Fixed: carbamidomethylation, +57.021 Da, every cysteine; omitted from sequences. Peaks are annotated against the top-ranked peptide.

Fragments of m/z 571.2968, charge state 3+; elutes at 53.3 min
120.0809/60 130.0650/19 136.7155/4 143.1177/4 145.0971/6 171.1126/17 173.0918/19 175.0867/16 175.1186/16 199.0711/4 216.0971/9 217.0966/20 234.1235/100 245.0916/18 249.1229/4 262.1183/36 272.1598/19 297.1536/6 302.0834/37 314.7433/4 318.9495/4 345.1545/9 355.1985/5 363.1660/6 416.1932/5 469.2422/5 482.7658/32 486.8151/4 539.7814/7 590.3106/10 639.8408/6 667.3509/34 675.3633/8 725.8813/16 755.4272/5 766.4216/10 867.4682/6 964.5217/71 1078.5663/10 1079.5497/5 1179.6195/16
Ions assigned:
* 120.0809 = imm F
* 143.1177 = internal AV-CO
* 145.0971 = internal TA-CO
* 171.1126 = internal AV
* 173.0918 = internal TA
* 175.1186 = y1
* 216.0971 = internal TN
* 234.1235 = a2
* 245.0916 = b2-NH3
* 249.1229 = internal FT
* 262.1183 = b2
* 272.1598 = internal TAV
* 345.1545 = b3-H2O
* 363.1660 = b3
* 416.1932 = b4-H2O
* 482.7658 = y8++
* 539.7814 = y9++
* 590.3106 = y10++
* 639.8408 = y11++
* 667.3509 = y5
* 675.3633 = y12++
* 725.8813 = y13++
* 766.4216 = y6
* 867.4682 = y7
* 964.5217 = y8
* 1078.5663 = y9
* 1179.6195 = y10
Interpretation: NFTAVTNPTVNSYKR
Est. probability: 0.99
Modified residues: none | Formula: C75H118N22O24 | Theoretical neutral mass: 1710.8689 Da | Precursor mass error: -0.2 ppm | Share of listed intensity explained: 80% | Backbone bonds with an ion: 10 of 14 | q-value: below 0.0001 | Observed mass: 1710.869 Da

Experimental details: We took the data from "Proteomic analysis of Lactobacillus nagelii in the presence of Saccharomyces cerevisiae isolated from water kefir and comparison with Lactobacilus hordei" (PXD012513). The sample: organism: Liquorilactobacillus hordei; strain: TMW 1.1822; material: whole culture cells; treatment: none (single culture); time: 10 hour; medium: water kefir medium. Proteins were proteolysed with trypsin. The mass spectrometer used was Q Exactive HF, with HCD as the fragmentation method.